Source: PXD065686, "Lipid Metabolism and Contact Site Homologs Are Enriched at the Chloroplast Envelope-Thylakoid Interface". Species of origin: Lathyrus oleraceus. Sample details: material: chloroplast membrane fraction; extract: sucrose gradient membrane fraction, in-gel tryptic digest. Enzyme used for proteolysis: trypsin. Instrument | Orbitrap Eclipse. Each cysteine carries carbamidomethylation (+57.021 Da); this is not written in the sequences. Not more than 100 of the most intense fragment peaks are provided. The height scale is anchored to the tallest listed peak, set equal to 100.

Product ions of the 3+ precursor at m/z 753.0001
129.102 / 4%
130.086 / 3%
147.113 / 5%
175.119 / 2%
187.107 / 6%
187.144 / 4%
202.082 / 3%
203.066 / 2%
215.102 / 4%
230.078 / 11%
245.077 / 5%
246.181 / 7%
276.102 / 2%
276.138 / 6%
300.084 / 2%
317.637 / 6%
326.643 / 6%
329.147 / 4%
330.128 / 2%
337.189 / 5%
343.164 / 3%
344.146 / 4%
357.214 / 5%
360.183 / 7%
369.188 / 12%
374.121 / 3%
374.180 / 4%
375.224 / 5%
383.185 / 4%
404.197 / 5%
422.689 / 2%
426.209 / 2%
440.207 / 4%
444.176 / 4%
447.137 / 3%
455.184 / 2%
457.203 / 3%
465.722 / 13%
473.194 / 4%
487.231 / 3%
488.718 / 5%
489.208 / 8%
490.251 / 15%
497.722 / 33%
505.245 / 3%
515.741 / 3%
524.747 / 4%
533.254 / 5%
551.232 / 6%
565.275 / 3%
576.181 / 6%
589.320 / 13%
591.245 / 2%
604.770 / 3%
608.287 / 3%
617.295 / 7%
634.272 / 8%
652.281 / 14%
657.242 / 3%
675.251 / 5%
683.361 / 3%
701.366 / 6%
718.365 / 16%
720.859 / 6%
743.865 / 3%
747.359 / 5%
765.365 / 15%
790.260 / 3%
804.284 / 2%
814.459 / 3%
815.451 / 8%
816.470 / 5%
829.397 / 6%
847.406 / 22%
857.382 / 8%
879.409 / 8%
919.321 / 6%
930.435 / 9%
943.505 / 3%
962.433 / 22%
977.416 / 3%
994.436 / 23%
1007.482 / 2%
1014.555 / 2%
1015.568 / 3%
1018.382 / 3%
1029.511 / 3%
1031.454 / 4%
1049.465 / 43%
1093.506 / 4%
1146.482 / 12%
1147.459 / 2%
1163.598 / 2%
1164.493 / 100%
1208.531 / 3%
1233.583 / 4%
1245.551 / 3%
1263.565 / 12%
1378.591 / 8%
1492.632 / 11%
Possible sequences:
1) M[+15.9949]KQM[+15.9949]TINDVDSDEEVDEVK - near certain
Elemental formula: C90H149N23O40S2
Intensity explained: 77%
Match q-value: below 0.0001
Protein match: LETM1-like protein (KIW84_062264, A0A9D4W7Y5)
Position in protein: 887-905
Protein's organism: Pisum sativum
Precursor neutral mass: 2255.978 Da
Identified fragments:
y1-H2O 129.102
y1-NH3 130.086
y1 147.113
int. DV-CO 187.107
int. ND-CO 202.082
int. DS 203.066
int. DV 215.102
int. ND 230.078
int. DE 245.077
y2 246.181
int. QM[+15.9949] 276.102
b2 276.138
b5-H2O²⁺ 317.637
b5²⁺ 326.643
int. NDV 329.147
int. DVD 330.128
int. IND 343.164
int. EVD 344.146
y3-H2O 357.214
int. DEE 374.121
b6-H2O²⁺ 374.180
y3 375.224
b6²⁺ 383.185
b3 404.197
b7²⁺ 440.207
int. NDVD 444.176
int. DSDE 447.137
b4-CH4SO 487.231
b8-H2O²⁺ 488.718
b8-NH3²⁺ 489.208
y4 490.251
b8²⁺ 497.722
int. KQM[+15.9949]T 505.245
b4 551.232
y5 589.320
b10²⁺ 604.770
b5-H2O 634.272
b5 652.281
b6-CH4SO 701.366
y6 718.365
b6-H2O 747.359
b6 765.365
y7-H2O 829.397
y7 847.406
b7 879.409
b8-CH4SO 930.435
y8 962.433
b8-NH3 977.416
b8 994.436
b9-CH4SO 1029.511
y9-H2O 1031.454
y9 1049.465
b9 1093.506
y10-H2O 1146.482
y10-NH3 1147.459
y10 1164.493
b10 1208.531
y11-H2O 1245.551
y11 1263.565
y12 1378.591
y13 1492.632